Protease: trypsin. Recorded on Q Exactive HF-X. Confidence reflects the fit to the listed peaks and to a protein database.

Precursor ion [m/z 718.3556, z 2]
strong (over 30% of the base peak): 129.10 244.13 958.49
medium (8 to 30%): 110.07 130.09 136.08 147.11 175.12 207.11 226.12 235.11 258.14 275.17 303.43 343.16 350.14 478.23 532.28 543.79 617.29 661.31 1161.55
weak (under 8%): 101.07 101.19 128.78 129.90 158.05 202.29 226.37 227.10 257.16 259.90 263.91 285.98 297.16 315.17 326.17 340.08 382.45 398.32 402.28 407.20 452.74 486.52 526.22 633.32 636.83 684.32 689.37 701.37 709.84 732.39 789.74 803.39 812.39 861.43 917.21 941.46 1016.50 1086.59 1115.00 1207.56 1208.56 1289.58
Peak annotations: 147.11 [y1 +K], 275.17 [y2 +Q], 532.28 [y4 +QE], 633.32 [y5 +T], 732.39 [y6 +V], 861.43 [y7 +E], 958.49 [y8 +P], 543.79 [y9^2+ +K], 636.83 [y11^2+ +AD], 235.11 [b2 +YA], 350.14 [b3 +D], 478.23 [b4 +K], 803.39 [b7 +PEV], 1161.55 [b10 +TQE], 129.10 [y1-H2O], 130.09 [y1-NH3], 257.16 [y2-H2O], 258.14 [y2-NH3], 941.46 [y8-NH3], 207.11 [a2], 709.84 [precursor-NH3^2+], 227.10 [int(PE)], 244.13 [int(DK)], 315.17 [int(ADK)], 326.17 [int(PEV)], 684.32 [int(PEVTQE)], 101.07 [imm. Q], 136.08 [imm. Y]
Best candidate: YADKPEVTQEQK, probability 99%
Chemical formula: C62H98N16O23 | Calculated mass: 1434.6991 Da | Precursor mass error: -1.7 ppm | Explained intensity: 64% | Bonds covered: 10 of 11 | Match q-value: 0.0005 | Neutral mass: 1434.697 Da | Residues the ladder does not order: Q9-E10